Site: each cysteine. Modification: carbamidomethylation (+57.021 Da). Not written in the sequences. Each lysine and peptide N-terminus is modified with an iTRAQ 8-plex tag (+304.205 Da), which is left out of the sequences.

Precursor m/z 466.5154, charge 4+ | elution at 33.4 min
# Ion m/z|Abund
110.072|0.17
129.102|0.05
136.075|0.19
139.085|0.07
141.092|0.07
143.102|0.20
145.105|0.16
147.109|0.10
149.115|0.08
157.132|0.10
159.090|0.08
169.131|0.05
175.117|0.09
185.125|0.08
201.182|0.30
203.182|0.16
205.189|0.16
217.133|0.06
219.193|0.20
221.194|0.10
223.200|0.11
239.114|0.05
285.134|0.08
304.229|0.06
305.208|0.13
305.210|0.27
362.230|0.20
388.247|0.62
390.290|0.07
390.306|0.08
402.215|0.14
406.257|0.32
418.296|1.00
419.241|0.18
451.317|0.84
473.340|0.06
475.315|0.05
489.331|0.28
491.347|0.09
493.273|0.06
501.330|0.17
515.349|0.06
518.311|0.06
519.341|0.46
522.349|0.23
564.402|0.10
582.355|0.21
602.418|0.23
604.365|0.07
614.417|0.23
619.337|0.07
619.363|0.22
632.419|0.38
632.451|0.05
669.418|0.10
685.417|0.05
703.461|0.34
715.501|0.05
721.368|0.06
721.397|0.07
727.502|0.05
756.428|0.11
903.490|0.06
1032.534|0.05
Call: TLQALEFHTVPFR
Assignment confidence: firm, 99%
Other candidates: none
Modifications: only the fixed ones
Formula: C80[13C]7H135N22[15N]O22
Monoisotopic mass: 1862.0357 Da
Share of listed intensity explained: 20%
Cleavages seen: 9 of 12
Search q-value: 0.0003
Assigned peaks: 110.072 (H immonium), 175.117 (y1), 402.215 (y3-NH3), 406.257 (b1), 419.241 (y3), 491.347 (a2), 501.330 (b2-H2O), 518.311 (y4), 519.341 (b2), 619.363 (y5), 756.428 (y6), 903.490 (y7), 1032.534 (y8)

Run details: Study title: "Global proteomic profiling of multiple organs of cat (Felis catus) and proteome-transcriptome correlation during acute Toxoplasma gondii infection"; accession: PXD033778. Source organism: Felis catus. The sample: time: 7 days post-infection. Digest: trypsin. The peptides were measured on TripleTOF 5600.